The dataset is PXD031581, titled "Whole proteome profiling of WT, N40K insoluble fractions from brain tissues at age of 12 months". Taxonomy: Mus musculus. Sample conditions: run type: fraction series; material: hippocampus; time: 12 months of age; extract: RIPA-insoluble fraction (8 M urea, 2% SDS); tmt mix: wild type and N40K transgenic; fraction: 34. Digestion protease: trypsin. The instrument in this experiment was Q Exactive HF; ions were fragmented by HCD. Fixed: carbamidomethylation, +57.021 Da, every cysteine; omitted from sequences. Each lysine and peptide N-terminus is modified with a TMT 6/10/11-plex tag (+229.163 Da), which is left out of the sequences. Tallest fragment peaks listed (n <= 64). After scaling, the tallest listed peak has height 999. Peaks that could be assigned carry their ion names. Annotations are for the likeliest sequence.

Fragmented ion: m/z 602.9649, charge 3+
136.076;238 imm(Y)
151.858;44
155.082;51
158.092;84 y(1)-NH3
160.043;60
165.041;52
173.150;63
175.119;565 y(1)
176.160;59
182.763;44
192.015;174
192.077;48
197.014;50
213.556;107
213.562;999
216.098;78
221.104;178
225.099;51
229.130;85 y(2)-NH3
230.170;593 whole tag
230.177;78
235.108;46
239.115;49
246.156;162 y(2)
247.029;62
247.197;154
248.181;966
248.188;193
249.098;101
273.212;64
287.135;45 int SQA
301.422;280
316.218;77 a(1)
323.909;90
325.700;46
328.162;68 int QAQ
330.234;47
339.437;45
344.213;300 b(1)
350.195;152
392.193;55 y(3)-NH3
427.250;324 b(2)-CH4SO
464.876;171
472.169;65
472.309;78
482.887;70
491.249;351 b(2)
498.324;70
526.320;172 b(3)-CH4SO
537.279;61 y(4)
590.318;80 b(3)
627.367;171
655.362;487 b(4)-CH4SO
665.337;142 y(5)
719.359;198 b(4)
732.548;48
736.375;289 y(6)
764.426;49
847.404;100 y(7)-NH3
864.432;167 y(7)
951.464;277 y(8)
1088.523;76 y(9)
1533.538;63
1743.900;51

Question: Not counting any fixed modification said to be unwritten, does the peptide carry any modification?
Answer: Yes. Modification(s): oxidation on M2.

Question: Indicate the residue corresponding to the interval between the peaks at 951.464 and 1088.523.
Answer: The gap is 137.059, which matches histidine (H), residue mass 137.059.

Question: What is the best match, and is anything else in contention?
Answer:
1. NM[Oxidation]VEHSQAQQYAR [almost certain]

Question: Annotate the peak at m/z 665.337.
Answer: m/z 665.337 is assigned as y(5), that is, the last 5 residues (QQYAR), charge 1+.

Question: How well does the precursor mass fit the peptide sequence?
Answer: The error is +2.6 ppm, given a calculated m/z of 602.9633.

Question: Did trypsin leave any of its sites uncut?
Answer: Missed sites: 0.

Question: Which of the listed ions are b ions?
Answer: b1, b2, b3 and b4.